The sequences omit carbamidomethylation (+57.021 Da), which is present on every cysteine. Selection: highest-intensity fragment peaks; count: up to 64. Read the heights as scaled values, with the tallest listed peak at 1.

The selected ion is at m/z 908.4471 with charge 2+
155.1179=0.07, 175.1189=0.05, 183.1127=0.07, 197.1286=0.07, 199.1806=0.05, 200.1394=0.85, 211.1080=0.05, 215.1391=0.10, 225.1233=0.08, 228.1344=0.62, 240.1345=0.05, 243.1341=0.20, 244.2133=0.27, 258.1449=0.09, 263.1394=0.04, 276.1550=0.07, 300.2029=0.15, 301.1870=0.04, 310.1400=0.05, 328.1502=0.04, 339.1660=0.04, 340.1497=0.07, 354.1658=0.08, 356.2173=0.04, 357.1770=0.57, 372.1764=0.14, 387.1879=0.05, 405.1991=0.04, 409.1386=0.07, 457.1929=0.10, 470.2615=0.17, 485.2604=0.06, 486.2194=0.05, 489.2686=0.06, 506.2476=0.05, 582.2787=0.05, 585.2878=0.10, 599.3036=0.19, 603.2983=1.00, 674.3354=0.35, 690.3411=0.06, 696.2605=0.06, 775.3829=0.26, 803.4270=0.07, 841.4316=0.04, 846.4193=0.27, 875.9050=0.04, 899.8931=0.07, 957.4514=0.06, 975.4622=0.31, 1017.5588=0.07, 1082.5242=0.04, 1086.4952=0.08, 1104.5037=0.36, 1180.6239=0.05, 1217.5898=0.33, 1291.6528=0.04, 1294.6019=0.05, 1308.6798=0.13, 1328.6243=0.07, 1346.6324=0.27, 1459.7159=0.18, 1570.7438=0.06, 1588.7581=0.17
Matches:
1. NIELELEEATAPTEEK	confident, 99%
Modified residues: none
Chemical formula: C77H126N18O32
Monoisotopic mass: 1814.8786 Da
Precursor error: +0.6 ppm
Intensity explained: 82%
Bonds covered: 13 of 15
Protein match: F-BAR domain-containing protein (EHI_105210, C4M126)
Residues: 277-292
Protein's organism: Entamoeba histolytica
Residues the ladder does not order: N1-I2, E15-K16
Fragment matches:
155.1179=0.07 (?), 175.1189=0.05 (?), 183.1127=0.07 (?), 197.1286=0.07 (?), 199.1806=0.05 (?), 200.1394=0.85 (a2), 211.1080=0.05 (b2-17), 215.1391=0.10 (int IE-28), 225.1233=0.08 (int IE-18), 228.1344=0.62 (b2), 240.1345=0.05 (?), 243.1341=0.20 (int IE), 244.2133=0.27 (?), 258.1449=0.09 (y2-18), 263.1394=0.04 (?), 276.1550=0.07 (y2), 300.2029=0.15 (?), 301.1870=0.04 (?), 310.1400=0.05 (int PTE-18), 328.1502=0.04 (int PTE), 339.1660=0.04 (b3-18), 340.1497=0.07 (b3-17), 354.1658=0.08 (int ELE-18), 356.2173=0.04 (int IEL), 357.1770=0.57 (b3), 372.1764=0.14 (int ELE), 387.1879=0.05 (y3-18), 405.1991=0.04 (y3), 409.1386=0.07 (?), 457.1929=0.10 (int PTEE), 470.2615=0.17 (b4), 485.2604=0.06 (int IELE), 486.2194=0.05 (?), 489.2686=0.06 (?), 506.2476=0.05 (y4), 582.2787=0.05 (b5-17), 585.2878=0.10 (y5-18), 599.3036=0.19 (b5), 603.2983=1.00 (y5), 674.3354=0.35 (y6), 690.3411=0.06 (?), 696.2605=0.06 (?), 775.3829=0.26 (y7), 803.4270=0.07 (?), 841.4316=0.04 (b7), 846.4193=0.27 (y8), 875.9050=0.04 (?), 899.8931=0.07 (?), 957.4514=0.06 (y9-18), 975.4622=0.31 (y9), 1017.5588=0.07 (?), 1082.5242=0.04 (?), 1086.4952=0.08 (y10-18), 1104.5037=0.36 (y10), 1180.6239=0.05 (?), 1217.5898=0.33 (y11), 1291.6528=0.04 (?), 1294.6019=0.05 (?), 1308.6798=0.13 (?), 1328.6243=0.07 (y12-18), 1346.6324=0.27 (y12), 1459.7159=0.18 (y13), 1570.7438=0.06 (y14-18), 1588.7581=0.17 (y14)

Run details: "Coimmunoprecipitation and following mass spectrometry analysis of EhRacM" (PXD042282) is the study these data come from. organism=Entamoeba histolytica HM-1:IMSS. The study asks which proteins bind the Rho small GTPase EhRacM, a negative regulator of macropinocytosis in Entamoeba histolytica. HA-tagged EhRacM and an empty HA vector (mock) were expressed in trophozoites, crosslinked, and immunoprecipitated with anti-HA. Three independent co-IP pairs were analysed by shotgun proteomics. Sample details: strain: HM-1:IMSS; material: trophozoites; genotype: empty vector (pEhEx-HA mock); treatment: DSP crosslinking; medium: BIS medium; extract: anti-HA co-immunoprecipitation eluate. The digesting enzyme was trypsin. MS/MS acquired on Orbitrap Fusion Lumos.